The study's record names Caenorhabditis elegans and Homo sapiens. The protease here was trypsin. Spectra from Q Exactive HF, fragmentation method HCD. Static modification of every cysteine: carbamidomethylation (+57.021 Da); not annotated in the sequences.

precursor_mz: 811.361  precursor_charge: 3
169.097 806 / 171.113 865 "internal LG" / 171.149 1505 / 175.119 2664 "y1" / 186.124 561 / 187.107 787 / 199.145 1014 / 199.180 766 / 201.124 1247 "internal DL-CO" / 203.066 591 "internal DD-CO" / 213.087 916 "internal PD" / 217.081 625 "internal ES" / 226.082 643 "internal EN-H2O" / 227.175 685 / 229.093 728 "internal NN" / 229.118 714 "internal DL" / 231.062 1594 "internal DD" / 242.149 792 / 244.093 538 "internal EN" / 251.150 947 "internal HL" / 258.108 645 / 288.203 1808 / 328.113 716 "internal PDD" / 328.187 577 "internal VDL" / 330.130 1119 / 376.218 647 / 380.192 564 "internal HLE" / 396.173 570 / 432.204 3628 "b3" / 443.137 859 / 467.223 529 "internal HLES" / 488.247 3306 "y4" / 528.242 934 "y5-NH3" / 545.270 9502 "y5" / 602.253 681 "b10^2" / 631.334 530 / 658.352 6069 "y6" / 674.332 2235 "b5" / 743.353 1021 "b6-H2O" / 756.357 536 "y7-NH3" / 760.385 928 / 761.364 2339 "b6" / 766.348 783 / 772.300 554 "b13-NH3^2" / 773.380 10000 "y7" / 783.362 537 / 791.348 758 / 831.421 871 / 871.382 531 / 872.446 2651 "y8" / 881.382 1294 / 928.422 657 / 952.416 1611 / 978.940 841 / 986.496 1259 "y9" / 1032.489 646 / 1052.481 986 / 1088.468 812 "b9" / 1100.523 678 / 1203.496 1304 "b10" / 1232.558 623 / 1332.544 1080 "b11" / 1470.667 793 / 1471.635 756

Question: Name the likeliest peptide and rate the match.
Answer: FFHLESPDDDENNVDLGPSER - very high, 99%

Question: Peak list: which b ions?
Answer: b3, b5, b6, b9, b10 and b11.

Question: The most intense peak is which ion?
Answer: The peak at m/z 773.380 is the ion y7, which here means the last 7 residues (DLGPSER), charge 1+.

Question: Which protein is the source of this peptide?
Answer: Serine/threonine-protein kinase sgk-1 (sgk-1, Q2PJ68, Caenorhabditis elegans), residues 107 to 127.

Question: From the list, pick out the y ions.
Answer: y1, y4, y5, y6, y7, y8 and y9.